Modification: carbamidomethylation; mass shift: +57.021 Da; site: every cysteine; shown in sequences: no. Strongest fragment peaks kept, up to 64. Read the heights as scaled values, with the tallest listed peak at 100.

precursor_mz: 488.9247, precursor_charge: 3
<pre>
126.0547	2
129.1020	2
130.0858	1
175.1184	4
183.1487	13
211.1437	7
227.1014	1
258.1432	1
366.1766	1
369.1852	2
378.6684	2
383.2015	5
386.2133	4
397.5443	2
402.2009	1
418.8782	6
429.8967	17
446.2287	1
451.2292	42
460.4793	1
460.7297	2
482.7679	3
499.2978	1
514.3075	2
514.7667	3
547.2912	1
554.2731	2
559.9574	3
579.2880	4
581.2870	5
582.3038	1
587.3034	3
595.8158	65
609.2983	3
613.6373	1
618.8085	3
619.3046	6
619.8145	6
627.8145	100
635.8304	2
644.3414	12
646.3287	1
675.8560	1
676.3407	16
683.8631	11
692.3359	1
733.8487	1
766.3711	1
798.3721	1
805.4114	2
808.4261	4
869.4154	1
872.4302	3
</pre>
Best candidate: IPPERPEM(+15.99)LPNR
Estimated confidence: 99%
Close rivals: none
Calculated mass: 1463.7555 Da
Explained peaks: {"175.1184": "y1 +R", "386.2133": "y3 +PN", "499.2978": "y4 +L", "646.3287": "y5 +M(+15.99)", "872.4302": "y7 +PE", "514.7667": "y8++ +R", "579.2880": "y9++ +E", "627.8145": "y10++ +P", "418.8782": "y10+++", "676.3407": "y11++ +P", "451.2292": "y11+++", "211.1437": "b2 +IP", "369.1852": "y3-NH3", "808.4261": "y7-CH4SO", "482.7679": "y8-CH4SO++", "547.2912": "y9-CH4SO++", "595.8158": "y10-CH4SO++", "618.8085": "y10-H2O++", "619.3046": "y10-NH3++", "644.3414": "y11-CH4SO++", "183.1487": "a2", "227.1014": "int(PE)", "383.2015": "int(PER)", "609.2983": "int(PERPE)"}

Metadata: The material is from Homo sapiens. The protein sample was treated with trypsin for digestion. The peptide ions were fragmented by HCD.